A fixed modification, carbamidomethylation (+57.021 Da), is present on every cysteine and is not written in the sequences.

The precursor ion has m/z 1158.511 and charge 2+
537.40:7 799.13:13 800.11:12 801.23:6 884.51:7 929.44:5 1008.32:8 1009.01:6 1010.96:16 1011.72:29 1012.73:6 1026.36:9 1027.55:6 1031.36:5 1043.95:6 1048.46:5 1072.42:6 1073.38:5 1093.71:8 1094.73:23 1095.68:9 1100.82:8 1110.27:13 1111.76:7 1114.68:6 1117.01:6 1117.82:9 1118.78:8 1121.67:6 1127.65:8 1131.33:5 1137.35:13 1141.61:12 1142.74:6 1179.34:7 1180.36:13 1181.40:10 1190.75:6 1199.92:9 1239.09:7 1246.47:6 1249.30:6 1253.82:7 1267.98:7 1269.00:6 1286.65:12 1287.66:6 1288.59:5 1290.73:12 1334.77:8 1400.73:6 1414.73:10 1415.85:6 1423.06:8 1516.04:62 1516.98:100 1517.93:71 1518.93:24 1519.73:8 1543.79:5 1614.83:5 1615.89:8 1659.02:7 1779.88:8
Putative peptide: TAETGLEAEKMEGGMEDMMKK
Confidence: high
Formula: C93H158N24O36S4
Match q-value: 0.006
Observed mass: 2315.007 Da
Order not shown by the fragments: T1-E7, M11-E12, G13-D17, M18-K21
What each peak is:
537.40 → y4
799.13 → y14-H2O 2+
884.51 → b9-H2O
1026.36 → y9
1027.55 → y9 iso1
1286.65 → y11
1287.66 → y11 iso1
1290.73 → b12
1414.73 → y12
1415.85 → y12 iso1
1543.79 → y13
1614.83 → y14
1779.88 → b17

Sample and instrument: The sample comes from Chlamydomonas reinhardtii. Sample details: run type: fraction series; strain: UTEX 2337 (cell wall-less); material: whole cells; extract: nuclear extract (CelLytic PN kit); method: size exclusion fractionation (BioSep-SEC-s4000), Orbitrap Fusion; fraction: 27. Protease used: trypsin. Fragments were measured at unit resolution, so match them within 0.5 m/z.